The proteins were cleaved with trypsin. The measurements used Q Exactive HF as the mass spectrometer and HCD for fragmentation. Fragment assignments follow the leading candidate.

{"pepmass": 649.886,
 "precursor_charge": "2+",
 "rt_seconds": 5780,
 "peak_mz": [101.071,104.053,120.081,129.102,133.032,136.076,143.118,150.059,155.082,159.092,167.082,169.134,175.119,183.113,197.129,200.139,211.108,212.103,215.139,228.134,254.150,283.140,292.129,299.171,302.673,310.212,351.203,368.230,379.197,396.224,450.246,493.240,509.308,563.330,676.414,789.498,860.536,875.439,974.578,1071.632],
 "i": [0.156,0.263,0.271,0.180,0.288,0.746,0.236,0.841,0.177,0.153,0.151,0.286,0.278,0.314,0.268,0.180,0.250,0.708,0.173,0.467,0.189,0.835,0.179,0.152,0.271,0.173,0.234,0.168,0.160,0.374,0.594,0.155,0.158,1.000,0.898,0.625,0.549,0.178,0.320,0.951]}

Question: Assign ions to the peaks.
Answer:
mz,ion
120.081,immonium F
175.119,y1
200.139,a2
211.108,b2-NH3
212.103,int. NP
228.134,b2
283.140,int. PNA
299.171,int. NAL
396.224,int. PNAL
450.246,y4
493.240,b5-NH3
509.308,int. PNALI
563.330,y5
676.414,y6
789.498,y7
860.536,y8
974.578,y9
1071.632,y10

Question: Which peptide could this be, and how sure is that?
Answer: INPNALIIGFAR (secure, 99%)

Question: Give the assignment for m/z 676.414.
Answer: m/z 676.414 is assigned as y6, that is, the last 6 residues (IIGFAR), charge 1+.